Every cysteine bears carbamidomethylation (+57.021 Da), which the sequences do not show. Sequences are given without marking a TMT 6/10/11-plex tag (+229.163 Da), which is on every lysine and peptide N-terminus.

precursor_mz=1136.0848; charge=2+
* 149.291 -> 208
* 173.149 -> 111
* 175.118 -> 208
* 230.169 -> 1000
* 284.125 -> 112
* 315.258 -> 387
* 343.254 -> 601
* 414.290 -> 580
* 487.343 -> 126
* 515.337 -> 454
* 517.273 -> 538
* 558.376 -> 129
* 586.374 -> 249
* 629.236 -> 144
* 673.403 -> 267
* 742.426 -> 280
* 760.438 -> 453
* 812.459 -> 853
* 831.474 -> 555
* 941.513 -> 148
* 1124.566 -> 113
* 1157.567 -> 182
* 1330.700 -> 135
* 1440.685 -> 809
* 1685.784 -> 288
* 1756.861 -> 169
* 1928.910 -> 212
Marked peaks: 175.12 is y1, 230.17 is tag ion, 284.13 is internal PGE, 315.26 is a1, 343.25 is b1, 414.29 is b2, 487.34 is a3, 515.34 is b3, 517.27 is y5, 558.38 is a4, 586.37 is b4, 629.24 is internal PGESEE, 673.40 is b5, 742.43 is b6-H2O, 760.44 is b6, 812.46 is y8, 831.47 is b7, 941.51 is y9, 1157.57 is y11, 1440.69 is y14, 1685.78 is y17, 1928.91 is y20
Top hit: IATASSAPGESEEPVVPSASR
Certainty: 0.99
Not ruled out: none close
Precursor error: -1.9 ppm
Bonds covered: 12 of 20
Protein's organism: Mus musculus
Observed mass: 2270.155 Da
Cleavage: one end was not made by the enzyme
Residues whose order the peaks leave open: P8-E10, S11-E12, P14-V16, P17-S20

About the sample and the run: The study covers Homo sapiens and Mus musculus. The sample: method: TMT isobaric labelling, high pH reversed-phase fractionation, nanoLC-MS/MS DDA; fraction: fraction 7. Digestion protease: trypsin. Fragment ions were generated by HCD.